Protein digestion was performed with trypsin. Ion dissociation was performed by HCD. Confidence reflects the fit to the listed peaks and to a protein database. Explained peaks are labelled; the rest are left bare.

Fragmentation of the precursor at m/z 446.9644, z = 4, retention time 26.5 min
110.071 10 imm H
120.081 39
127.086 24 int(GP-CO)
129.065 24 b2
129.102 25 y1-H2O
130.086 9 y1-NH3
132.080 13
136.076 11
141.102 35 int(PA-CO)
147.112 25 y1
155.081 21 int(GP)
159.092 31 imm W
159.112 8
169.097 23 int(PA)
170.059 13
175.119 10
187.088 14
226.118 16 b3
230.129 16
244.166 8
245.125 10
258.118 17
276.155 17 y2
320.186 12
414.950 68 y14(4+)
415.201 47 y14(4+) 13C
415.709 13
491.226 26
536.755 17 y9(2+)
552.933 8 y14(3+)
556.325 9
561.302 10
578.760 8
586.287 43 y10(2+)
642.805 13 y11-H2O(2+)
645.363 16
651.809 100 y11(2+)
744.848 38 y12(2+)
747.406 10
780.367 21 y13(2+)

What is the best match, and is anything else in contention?
AGPAWMVTRSEGHEEK, very high, 99%